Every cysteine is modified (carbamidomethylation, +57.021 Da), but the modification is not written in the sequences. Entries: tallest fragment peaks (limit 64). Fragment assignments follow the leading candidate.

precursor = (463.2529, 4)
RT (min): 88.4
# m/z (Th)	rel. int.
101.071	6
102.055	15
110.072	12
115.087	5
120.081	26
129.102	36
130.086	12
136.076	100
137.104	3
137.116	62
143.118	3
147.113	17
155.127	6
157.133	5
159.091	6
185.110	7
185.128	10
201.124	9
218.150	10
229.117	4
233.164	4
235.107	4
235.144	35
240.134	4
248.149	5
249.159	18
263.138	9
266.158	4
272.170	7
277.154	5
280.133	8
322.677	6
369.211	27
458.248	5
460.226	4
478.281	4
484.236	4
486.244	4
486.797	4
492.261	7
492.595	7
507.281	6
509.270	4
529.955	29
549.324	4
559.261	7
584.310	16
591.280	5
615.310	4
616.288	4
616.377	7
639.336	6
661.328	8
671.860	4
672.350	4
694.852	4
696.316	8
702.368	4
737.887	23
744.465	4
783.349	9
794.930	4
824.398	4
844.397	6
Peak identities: 102.055 imm E, 129.102 y1-H2O, 130.086 y1-NH3, 136.076 imm Y, 147.113 y1, 157.133 internal LA-CO, 185.128 internal LA, 201.124 y2-NH3, 218.150 y2, 229.117 internal VE, 235.144 a2, 249.159 internal YL-CO, 263.138 b2, 277.154 internal YL, 478.281 y9-NH3++, 492.261 y13+++, 492.595 y13+++ iso1, 529.955 y14+++, 584.310 y15+++, 702.368 y12++, 737.887 y13++, 744.465 y7
Leading candidate: VYLACRDVEKGELVAK
Reliability: very high
Other contenders: none in contention
Elemental formula: C81H136N22O25S; Backbone bonds with an ion: 7 of 15; Protein: Retinol dehydrogenase 11 (RDH11, Q8TC12); Organism: Homo sapiens; Precursor neutral mass: 1848.982 Da; Order taken from the database: C5-E9, K10-V14

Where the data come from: The sample analysed here came from Homo sapiens. Recorded for this sample: material: prostate tissue (FFPE radical prostatectomy); extract: whole cell protein extract, SAX fractionated; method: Super-SILAC spike-in reference, Q Exactive. The digestion used trypsin. Fragmentation mode: HCD.